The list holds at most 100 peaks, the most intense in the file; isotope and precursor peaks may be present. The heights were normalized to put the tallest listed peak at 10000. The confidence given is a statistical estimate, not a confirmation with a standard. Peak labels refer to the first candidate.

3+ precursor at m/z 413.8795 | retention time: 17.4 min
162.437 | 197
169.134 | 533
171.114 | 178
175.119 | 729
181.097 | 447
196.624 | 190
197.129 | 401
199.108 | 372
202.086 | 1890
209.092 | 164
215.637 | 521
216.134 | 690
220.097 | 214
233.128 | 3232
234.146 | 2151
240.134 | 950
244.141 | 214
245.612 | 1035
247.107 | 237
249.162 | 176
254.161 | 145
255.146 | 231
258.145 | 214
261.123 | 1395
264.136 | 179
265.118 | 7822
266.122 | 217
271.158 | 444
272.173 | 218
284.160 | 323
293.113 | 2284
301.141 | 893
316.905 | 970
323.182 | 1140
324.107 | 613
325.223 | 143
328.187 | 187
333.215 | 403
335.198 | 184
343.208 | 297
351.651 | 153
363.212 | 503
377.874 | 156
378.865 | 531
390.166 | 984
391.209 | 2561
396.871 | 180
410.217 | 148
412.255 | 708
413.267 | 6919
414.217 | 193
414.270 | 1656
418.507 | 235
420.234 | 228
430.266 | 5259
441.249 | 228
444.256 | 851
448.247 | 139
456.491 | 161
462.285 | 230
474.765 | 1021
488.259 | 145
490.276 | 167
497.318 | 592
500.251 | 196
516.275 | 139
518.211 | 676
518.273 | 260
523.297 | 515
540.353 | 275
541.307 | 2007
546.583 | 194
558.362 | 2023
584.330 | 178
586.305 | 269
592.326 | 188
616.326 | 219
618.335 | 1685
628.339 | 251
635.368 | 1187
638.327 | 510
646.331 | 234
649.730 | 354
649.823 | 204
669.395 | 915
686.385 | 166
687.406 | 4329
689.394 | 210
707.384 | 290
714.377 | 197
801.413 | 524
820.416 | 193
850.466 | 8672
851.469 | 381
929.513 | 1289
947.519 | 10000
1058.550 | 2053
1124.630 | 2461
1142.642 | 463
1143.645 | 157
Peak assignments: y2 = 234.146; y3 = 333.215; y4 = 430.266; y4²⁺ = 215.637; y5 = 558.362; y6 = 687.406; y7 = 850.466; y7³⁺ = 284.160; y8 = 947.519; b2 = 293.113; b3 = 390.166; y2-H2O = 216.134; y4-H2O = 412.255; y5-H2O = 540.353; y6-H2O = 669.395; y6-H2O²⁺ = 335.198; y8-H2O = 929.513; y9-H2O = 1058.550; a2 = 265.118; PV-CO internal = 169.134; PV internal = 197.129; PY-CO internal = 233.128; EK-H2O internal = 240.134; EK internal = 258.145; PY internal = 261.123; KPV internal = 325.223; a2+i = 266.122; y7+i = 851.469
Possible peptides:
1. YEPYEKPVSK (99%)
Modified residues: none; Intensity explained: 58%; Bond coverage: 7 of 9; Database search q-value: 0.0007; Source protein: LOW QUALITY PROTEIN: microtubule-associated protein 1B-like (LOC113043216, A0A6P6JFQ4); Residues: 2490-2499; Observed mass: 1238.617 Da; Stretches of unproven order: Y1-E2, S9-K10

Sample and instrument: Sampled organism(s): Carassius carassius. The sample: material: brain; extract: phosphopeptides (TiO2 enrichment). The protein sample was treated with trypsin for digestion. The mass spectrometer was Q Exactive.